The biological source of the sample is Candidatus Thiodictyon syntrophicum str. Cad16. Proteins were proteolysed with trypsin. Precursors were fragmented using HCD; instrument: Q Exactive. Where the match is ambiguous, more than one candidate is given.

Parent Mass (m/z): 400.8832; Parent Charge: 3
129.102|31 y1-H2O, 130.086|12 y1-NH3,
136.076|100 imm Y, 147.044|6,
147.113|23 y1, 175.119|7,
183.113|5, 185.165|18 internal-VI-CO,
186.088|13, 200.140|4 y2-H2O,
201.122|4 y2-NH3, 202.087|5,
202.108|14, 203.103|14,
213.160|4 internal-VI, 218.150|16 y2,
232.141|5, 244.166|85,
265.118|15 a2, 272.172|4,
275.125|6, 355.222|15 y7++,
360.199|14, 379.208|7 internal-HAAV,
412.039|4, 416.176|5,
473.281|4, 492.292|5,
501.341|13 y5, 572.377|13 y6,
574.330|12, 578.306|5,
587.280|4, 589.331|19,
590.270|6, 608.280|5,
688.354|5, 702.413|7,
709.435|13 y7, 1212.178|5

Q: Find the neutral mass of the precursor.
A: 1199.628 Da, the result of (m/z minus 1.00728) times 3.

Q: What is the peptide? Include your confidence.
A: YEAQHAAVIAK, almost certain

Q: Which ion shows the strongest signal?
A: m/z 136.076 is assigned as imm Y, that is, the immonium ion of tyrosine.

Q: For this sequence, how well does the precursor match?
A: m/z (calc) = 400.8839; error = -1.7 ppm.